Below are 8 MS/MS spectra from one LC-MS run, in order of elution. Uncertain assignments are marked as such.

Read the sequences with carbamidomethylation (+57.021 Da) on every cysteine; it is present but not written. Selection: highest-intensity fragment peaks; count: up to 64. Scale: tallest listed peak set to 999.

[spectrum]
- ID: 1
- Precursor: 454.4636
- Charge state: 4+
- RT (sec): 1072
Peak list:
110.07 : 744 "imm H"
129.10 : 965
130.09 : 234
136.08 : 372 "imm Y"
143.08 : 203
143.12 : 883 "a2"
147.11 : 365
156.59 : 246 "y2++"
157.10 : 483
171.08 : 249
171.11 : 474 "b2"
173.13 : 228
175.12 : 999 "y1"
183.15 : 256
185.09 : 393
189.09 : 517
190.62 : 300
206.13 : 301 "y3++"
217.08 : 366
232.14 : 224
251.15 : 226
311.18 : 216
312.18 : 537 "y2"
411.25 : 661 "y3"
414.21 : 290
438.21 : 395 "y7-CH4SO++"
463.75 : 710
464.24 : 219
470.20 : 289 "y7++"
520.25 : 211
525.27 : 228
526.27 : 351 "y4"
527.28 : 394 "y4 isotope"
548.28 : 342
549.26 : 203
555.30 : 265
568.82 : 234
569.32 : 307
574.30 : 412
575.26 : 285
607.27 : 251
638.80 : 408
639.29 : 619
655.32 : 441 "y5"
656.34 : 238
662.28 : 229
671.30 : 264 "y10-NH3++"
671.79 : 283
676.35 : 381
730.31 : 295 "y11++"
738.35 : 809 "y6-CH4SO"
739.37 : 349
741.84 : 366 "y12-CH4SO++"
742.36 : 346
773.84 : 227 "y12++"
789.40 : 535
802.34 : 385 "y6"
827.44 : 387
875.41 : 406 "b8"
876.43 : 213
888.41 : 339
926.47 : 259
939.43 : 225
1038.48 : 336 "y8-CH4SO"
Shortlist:
  VAPSTQQYHM[Oxidation]EDVHR with an M+1 precursor (high, 98%)
Monoisotopic mass: 1812.8213 Da; Explained intensity: 42%; Cleavages seen: 10 of 14; Order taken from the database: V1-A2, T5-Y8

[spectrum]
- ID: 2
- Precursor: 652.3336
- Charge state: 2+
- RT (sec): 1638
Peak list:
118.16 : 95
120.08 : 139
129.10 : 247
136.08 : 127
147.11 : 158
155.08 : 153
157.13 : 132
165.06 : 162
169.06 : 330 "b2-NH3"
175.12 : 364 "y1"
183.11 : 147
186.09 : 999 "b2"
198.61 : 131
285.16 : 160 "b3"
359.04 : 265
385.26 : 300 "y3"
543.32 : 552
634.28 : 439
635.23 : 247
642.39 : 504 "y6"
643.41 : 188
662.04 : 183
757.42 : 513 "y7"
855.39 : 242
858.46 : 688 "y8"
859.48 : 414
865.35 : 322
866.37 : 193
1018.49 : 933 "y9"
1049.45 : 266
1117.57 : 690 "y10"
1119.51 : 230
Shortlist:
  GQVCTDLGSPIR with an M+1 precursor (fairly high, 90%)
Monoisotopic mass: 1301.6398 Da; Explained intensity: 52%; Cleavages seen: 7 of 11; Order taken from the database: G1-Q2, L7-S9, P10-I11

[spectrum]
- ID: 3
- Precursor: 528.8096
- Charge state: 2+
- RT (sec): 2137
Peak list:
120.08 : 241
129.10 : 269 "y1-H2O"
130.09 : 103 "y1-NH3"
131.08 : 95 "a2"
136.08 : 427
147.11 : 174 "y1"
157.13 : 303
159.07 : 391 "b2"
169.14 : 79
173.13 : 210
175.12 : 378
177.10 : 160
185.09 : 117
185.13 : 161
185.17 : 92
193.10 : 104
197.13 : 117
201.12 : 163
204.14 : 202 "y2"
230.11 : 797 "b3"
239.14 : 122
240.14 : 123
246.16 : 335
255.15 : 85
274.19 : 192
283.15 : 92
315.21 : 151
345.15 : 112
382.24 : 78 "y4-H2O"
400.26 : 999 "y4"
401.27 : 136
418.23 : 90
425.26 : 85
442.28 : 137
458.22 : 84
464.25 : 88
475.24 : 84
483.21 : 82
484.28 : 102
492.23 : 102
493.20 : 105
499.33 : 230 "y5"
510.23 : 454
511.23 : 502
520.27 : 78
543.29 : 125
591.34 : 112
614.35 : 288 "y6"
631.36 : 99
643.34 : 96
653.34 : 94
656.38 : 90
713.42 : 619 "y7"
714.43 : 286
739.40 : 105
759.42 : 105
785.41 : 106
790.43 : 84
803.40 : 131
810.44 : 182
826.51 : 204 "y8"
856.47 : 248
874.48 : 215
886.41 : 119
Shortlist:
  TGAIVDVPVGK with an M+1 precursor (high, 99%)
Monoisotopic mass: 1054.6023 Da; Explained intensity: 35%; Cleavages seen: 8 of 10; Order taken from the database: T1-G2, P8-V9

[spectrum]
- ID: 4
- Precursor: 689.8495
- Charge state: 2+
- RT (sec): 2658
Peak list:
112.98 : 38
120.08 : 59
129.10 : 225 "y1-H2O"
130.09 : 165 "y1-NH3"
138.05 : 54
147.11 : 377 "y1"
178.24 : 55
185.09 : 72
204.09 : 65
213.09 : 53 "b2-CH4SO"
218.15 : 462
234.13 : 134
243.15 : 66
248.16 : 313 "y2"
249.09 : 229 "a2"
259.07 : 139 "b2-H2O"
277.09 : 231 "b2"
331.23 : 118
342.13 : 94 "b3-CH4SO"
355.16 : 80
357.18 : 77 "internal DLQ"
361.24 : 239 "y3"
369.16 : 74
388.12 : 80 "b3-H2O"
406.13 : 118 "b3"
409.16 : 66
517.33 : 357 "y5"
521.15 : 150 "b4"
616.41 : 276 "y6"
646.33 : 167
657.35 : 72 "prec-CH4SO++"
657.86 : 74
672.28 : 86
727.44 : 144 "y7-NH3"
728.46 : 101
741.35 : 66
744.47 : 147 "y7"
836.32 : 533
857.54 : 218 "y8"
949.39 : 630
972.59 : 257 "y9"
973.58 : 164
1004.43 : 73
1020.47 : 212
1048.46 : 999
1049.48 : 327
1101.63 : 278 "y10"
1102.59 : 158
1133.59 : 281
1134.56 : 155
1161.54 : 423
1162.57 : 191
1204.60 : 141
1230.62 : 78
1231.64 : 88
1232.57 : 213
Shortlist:
  M[Oxidation]EEDLQVGVLTK with an M+1 precursor (high, 99%)
Monoisotopic mass: 1376.6857 Da; Explained intensity: 39%; Cleavages seen: 9 of 11; Order taken from the database: M1-E2, G8-V9

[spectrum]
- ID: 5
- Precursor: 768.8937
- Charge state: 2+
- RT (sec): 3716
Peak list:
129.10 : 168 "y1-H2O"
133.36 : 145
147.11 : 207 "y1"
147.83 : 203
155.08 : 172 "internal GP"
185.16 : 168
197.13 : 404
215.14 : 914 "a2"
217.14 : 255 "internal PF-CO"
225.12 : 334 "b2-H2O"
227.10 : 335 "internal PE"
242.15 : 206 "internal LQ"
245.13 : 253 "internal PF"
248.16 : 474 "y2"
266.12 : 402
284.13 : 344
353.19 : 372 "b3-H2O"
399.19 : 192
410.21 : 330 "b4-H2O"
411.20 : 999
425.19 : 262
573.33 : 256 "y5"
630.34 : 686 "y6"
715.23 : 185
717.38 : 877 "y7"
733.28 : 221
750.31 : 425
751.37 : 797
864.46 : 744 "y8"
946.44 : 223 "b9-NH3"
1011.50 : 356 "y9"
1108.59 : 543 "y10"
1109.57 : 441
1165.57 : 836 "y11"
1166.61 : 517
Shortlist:
  ELQGPFFSGPEVTK with an M+1 precursor (high, 99%)
Monoisotopic mass: 1534.7668 Da; Explained intensity: 60%; Cleavages seen: 9 of 13; Order taken from the database: E1-Q3, P10-V12

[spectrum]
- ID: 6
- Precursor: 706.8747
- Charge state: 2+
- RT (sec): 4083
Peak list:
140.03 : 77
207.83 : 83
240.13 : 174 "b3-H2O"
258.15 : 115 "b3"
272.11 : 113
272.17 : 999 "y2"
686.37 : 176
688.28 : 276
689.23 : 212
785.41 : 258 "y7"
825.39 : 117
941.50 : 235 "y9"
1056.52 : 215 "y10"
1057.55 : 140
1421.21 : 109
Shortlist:
  GSLVN[Deamidated]GVVAEVDPR (medium, 80%)

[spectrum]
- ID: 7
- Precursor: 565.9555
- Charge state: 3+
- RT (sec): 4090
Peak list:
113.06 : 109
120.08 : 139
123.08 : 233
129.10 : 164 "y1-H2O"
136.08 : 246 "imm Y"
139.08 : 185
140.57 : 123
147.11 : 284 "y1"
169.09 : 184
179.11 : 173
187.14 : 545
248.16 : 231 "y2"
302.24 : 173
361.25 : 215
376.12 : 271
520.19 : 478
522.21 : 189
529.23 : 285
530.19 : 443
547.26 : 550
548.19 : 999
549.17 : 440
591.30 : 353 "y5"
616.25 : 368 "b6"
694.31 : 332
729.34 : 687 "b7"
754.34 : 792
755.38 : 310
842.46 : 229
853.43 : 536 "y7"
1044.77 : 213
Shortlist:
  DKGEDALIVYDDLTK with an M+1 precursor (fairly high, 90%)
Monoisotopic mass: 1693.8410 Da; Explained intensity: 27%; Cleavages seen: 6 of 14; Order taken from the database: D1-A6, V9-Y10, D11-L13

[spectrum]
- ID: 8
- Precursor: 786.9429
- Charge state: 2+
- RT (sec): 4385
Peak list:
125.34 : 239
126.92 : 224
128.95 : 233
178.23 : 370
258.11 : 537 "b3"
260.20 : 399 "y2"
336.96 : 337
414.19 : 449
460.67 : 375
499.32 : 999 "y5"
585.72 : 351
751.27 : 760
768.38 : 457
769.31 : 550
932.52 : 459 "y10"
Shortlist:
  EAGIVGLGGATFPAAIK with an M+1 precursor (low, 55%)

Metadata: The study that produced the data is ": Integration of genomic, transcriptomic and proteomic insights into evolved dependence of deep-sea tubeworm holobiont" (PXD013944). Conditions of this sample: organism: Paraescarpia echinospica with endosymbiont; material: trophosome; setting: deep-sea cold seep. Digestion: trypsin. The mass spectrometer used for acquisition was LTQ Orbitrap.